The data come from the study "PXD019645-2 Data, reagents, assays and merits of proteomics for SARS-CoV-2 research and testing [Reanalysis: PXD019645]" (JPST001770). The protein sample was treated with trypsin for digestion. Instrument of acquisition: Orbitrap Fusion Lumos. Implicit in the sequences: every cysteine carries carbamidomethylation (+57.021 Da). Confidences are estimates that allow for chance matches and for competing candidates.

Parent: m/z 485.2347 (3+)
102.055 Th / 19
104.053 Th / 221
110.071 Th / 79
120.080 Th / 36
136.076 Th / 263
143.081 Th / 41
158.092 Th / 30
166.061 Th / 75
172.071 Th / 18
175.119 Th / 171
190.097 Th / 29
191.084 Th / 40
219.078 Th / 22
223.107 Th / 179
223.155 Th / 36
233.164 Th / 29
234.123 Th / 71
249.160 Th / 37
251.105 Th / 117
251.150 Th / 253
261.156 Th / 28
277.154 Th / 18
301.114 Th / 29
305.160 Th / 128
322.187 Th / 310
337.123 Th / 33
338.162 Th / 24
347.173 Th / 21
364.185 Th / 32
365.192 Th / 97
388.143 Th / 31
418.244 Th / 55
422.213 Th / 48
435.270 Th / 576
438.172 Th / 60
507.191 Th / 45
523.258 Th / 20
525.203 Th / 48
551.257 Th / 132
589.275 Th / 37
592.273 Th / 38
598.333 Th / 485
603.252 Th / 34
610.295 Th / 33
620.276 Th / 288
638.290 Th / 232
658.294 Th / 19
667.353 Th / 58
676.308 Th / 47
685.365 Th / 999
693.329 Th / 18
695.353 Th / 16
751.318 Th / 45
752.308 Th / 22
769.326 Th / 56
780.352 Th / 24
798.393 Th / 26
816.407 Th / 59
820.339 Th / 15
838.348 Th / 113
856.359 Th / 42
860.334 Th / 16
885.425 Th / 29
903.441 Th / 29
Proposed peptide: IHNGESMSYLFR (near certain)
Mods: none
Theoretical neutral mass: 1452.6820 Da
Precursor mass error: +0.2 ppm
Share of listed intensity explained: 84%
Cleavages seen: 10 of 11
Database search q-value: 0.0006
Neutral mass: 1452.682 Da
Order taken from the database: I1-H2
Peak annotations: 685.37 [y5]; 435.27 [y3]; 598.33 [y4]; 322.19 [y2]; 620.28 [b6-H2O]; 136.08 [immonium Y]; 251.15 [b2]; 638.29 [b6]; 104.05 [immonium M]; 175.12 [y1]; 551.26 [b5]; 305.16 [y2-NH3]; 838.35 [b8-H2O]; 365.19 [b3]; 110.07 [immonium H]; 438.17 [HNGE internal]; 816.41 [y6]; 667.35 [y5-H2O]; 769.33 [b7]; 418.24 [y3-NH3]; 422.21 [b4]; 751.32 [b7-H2O]; 856.36 [b8]; 191.08 [SM-CO internal]; 249.16 [YL-CO internal]; 120.08 [immonium F]; 223.16 [a2]; 610.30 [a6]; 364.19 [SYL internal]; 388.14 [NGES internal]; 158.09 [y1-NH3]; 301.11 [NGE internal]; 903.44 [y7]; 885.43 [y7-H2O]; 798.39 [y6-H2O]; 752.31 [b7-NH3]; 219.08 [SM internal]; 523.26 [a5]; 102.06 [immonium E]; 277.15 [YL internal]; 172.07 [NG internal]